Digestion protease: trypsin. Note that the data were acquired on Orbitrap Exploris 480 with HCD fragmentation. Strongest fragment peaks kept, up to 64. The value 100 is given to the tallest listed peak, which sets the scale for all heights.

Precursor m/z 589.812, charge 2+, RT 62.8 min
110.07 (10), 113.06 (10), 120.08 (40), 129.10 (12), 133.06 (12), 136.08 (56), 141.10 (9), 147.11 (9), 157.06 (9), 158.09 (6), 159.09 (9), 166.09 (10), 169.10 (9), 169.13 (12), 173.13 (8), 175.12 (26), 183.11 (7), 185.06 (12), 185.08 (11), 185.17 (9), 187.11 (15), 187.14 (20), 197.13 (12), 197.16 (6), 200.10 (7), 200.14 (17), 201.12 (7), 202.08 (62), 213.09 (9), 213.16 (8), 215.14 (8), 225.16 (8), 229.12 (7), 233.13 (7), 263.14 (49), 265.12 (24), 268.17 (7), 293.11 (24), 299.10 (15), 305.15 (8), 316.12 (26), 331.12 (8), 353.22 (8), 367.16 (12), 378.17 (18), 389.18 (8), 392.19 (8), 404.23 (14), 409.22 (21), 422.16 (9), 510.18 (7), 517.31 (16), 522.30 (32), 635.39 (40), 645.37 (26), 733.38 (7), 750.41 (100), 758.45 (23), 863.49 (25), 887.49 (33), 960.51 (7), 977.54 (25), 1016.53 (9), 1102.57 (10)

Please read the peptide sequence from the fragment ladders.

The neutral mass of the precursor (m/z 589.812, 2+) is 1177.609 Da.

y ions in order from the C-terminus, measured from water plus a proton (19.018):
y1 175.12: +156.10 = R
y3 409.22: +234.10 = a gap (could be A + Y, or F + S, or H + P, in either order)
y4 522.30: +113.08 = L/I
y5 635.39: +113.09 = L/I
y6 750.41: +115.02 = D
y7 863.49: +113.08 = L/I
y8 977.54: +114.05 = N
From the last y ion to the intact peptide (MH+): 201.08 = a gap (could be N + S, in either order)

b ions read from the N-terminal end; the starting point is a proton (1.007):
b2 202.08: +201.07 = a gap (could be N + S, in either order)
b3 316.12: +114.04 = N

Reading, N- to C-terminus: {201.07}NLDLL{234.10}R (unresolved stretches are given as masses). I and L are not distinguished.

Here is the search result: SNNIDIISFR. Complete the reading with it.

201.07 = SN (calculated 201.075)
234.10 = SF (calculated 234.100)
Calculated mass 1177.609 Da; observed 1177.609 Da.

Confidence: 0.99
Ion assignments: y1 +R 175.12 | y3 +SF 409.22 | y4 +I 522.30 | y5 +I 635.39 | y6 +D 750.41 | y7 +I 863.49 | y8 +N 977.54 | b2 +SN 202.08 | b3 +N 316.12 | y1-NH3 158.09 | y3-NH3 392.19 | y6-NH3 733.38 | y8-NH3 960.51 | b2-NH3 185.06 | b3-NH3 299.10 | int(IS-CO) 173.13 | int(IS-H2O) 183.11 | int(IS) 201.12 | int(ID) 229.12 | Imm-F 120.08